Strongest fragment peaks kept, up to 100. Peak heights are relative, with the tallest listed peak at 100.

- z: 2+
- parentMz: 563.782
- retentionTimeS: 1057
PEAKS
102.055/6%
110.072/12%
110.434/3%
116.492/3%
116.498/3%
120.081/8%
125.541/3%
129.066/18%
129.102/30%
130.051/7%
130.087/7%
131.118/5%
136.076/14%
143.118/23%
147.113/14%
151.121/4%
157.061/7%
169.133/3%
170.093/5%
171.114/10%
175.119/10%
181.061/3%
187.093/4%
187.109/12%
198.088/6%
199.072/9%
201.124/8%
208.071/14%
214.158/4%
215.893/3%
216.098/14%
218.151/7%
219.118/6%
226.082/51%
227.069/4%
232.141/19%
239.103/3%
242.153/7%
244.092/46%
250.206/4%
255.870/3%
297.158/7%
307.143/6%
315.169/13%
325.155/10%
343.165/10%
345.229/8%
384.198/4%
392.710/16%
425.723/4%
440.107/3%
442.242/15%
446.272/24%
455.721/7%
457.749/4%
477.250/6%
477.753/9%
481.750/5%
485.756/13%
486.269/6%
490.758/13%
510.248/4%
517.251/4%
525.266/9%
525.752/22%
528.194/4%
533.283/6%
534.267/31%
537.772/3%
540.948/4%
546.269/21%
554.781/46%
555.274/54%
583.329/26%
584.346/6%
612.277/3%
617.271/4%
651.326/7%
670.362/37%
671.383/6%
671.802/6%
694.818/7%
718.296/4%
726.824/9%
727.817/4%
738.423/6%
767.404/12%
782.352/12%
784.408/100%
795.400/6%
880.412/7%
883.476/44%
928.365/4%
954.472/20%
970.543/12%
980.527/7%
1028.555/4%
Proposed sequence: (+42.01)-NSVNSHTIGR
Match probability: 99%
Mods: acetylation on the N-terminus
Formula: C45H75N17O17
Calculated monoisotopic mass: 1125.5527 Da
Explained intensity: 57%
From protein: Protein-glutamine gamma-glutamyltransferase E (TGM3, Q08188)
Protein positions: 412-421
Precursor neutral mass: 1125.549 Da
Order not shown by the fragments: none
Matched peaks: 175.119 y1+, 232.141 y2+, 345.229 y3+, 446.272 y4+, 583.329 y5+, 670.362 y6+, 784.408 y7+, 392.710 y7++, 883.476 y8+, 442.242 y8++, 485.756 y9++, 157.061 b1+, 244.092 b2+, 343.165 b3+, 782.352 b7+, 384.198 y7-NH3++, 477.250 y9-NH3++, 226.082 b2-H2O+, 227.069 b2-NH3+, 325.155 b3-H2O+, 129.066 a1+, 216.098 a2+, 315.169 a3+, 554.781 parent-H2O++, 555.274 parent-NH3++, 143.118 int(IG-CO), 171.114 int(IG), 187.109 int(SV), 110.072 Imm-H

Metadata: The sample originates from Homo sapiens. Proteins were proteolysed with trypsin. The data were collected using HCD fragmentation.